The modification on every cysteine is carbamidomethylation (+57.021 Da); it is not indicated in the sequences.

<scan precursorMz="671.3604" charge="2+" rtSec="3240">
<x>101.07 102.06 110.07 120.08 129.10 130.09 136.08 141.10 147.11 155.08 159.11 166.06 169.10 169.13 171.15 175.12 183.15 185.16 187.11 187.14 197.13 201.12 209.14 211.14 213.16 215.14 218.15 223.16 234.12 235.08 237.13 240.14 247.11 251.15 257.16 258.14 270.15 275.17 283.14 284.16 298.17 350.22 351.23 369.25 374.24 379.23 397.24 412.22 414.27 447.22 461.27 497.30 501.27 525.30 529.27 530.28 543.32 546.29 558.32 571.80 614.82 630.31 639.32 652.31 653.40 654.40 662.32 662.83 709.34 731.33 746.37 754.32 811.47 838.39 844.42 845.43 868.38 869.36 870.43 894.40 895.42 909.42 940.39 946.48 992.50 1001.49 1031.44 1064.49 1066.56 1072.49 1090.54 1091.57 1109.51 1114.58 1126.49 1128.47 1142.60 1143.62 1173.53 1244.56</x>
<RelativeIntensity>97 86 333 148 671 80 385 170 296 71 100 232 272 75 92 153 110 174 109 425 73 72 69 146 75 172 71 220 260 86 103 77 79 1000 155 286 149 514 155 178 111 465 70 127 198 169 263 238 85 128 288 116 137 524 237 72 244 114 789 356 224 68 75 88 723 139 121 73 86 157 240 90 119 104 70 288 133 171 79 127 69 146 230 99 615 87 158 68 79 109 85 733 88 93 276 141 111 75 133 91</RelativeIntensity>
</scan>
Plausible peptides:
* LHVFVAEVNGEK [near certain]
Modifications: none
Formula: C61H96N16O18
Calculated mass: 1340.7089 Da
Mass error: -1.9 ppm
Matched intensity: 31%
Bonds covered: 9 of 11
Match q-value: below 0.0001
Protein: Na(+)-translocating NADH-quinone reductase subunit C (nqrC, A0A415AQY6)
Organism: Bacteroides intestinalis
Ions assigned:
- y1, 147.11
- y4, 447.22
- y5, 546.29
- y7, 746.37
- y8, 845.43
- y9, 992.50
- y10, 1091.57
- y11++, 614.82
- b2, 251.15
- b3, 350.22
- b10, 1066.56
- y1-H2O, 129.10
- y1-NH3, 130.09
- y2-H2O, 258.14
- a2, 223.16
- immonium E, 102.06
- immonium H, 110.07
- immonium F, 120.08

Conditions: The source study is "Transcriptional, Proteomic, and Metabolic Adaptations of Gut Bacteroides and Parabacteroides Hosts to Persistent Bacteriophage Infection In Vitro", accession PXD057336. Enzyme: trypsin. Instrument: Orbitrap Exploris 480 (fragmentation by HCD).